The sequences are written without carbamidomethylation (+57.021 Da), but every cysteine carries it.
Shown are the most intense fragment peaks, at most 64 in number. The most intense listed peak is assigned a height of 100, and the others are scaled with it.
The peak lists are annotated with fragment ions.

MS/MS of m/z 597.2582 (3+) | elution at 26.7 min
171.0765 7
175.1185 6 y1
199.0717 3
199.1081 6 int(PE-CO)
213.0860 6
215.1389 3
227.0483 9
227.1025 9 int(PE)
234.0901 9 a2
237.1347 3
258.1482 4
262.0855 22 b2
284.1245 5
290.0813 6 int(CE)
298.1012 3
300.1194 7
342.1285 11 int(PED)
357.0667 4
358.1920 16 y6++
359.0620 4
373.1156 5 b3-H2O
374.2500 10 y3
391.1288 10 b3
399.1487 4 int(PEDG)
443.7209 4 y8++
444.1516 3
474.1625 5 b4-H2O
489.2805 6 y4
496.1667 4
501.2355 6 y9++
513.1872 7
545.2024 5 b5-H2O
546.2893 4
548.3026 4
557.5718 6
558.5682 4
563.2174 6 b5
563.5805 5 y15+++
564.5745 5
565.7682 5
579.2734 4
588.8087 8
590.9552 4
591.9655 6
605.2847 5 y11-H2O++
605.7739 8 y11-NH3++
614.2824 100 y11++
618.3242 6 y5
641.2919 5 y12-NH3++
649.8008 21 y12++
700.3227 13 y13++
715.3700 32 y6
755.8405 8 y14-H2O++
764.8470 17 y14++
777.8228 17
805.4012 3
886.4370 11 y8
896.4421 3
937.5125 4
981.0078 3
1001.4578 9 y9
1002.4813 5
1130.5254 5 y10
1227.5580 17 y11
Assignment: TCETAPEDGNPEDKAR (firm)
Formula: C70H112N22O31S
Calculated mass: 1788.7585 Da
Matched intensity: 72%
Observed mass: 1788.753 Da
Residues the ladder does not order: G9-N10, K14-A15

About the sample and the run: The sample under study is from Cricetulus griseus. Cells were lysed in RIPA buffer with sonication, then digested with trypsin by semi-automated SP3. Peptides were separated by nano C18 reversed-phase LC with a 150 min gradient and analysed by Orbitrap DDA (top 20 HCD) in positive mode. The sample: strain: CHO-K1 (monoclonal antibody producing); material: cells; medium: SFM-II; treatment: 37 °C (no shift). The proteins had been digested by trypsin. MS2 spectra: HCD, acquired on Orbitrap Eclipse.